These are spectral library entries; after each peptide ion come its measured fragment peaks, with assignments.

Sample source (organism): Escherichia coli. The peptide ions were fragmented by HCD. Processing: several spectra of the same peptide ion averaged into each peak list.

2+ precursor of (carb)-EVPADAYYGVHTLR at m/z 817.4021
[120.082,30]
[129.103,79]
[136.076,91] immonium Y
[141.103,153] int. PA-CO
[145.061,146] a1
[147.114,32]
[151.404,31]
[151.516,20]
[169.098,162] int. PA
[169.134,27] int. VP-CO
[173.057,999] b1
[175.120,145] y1
[197.129,31] int. VP
[201.124,36]
[212.140,18]
[215.140,31] int. TL
[244.130,49] a2
[258.110,19] int. ADA
[272.125,157] b2
[284.125,532] int. PAD
[288.204,48] y2
[327.168,72]
[350.137,23] int. DAY
[355.163,356] int. PADA
[369.179,33] b3
[383.194,23] int. VPAD
[389.252,99] y3
[423.237,24] y7^2+
[454.233,18]
[472.221,17]
[490.232,142]
[504.769,23] y8^2+
[509.286,20] y4-NH3
[518.227,135] int. PADAY
[526.312,206] y4
[540.287,39] y9^2+
[597.801,75] y10^2+
[625.381,59] y5
[626.281,22] b6
[633.320,55] y11^2+
[653.296,33]
[672.841,91] y12-H2O^2+
[681.287,42] int. PADAYY
[681.846,729] y12^2+
[682.385,403]
[683.405,102]
[731.381,73] y13^2+
[738.312,21]
[809.391,21]
[828.443,18] y7-NH3
[837.381,28]
[845.466,548] y7
[974.442,29]
[1008.530,405] y8
[1075.491,17]
[1079.567,318] y9
[1177.574,18] y10-NH3
[1188.575,22]
[1194.595,308] y10
[1265.633,223] y11
[1275.619,20]
[1344.675,26] y12-H2O
[1345.667,37] y12-NH3
[1362.686,753] y12
Posterior probability: 0.99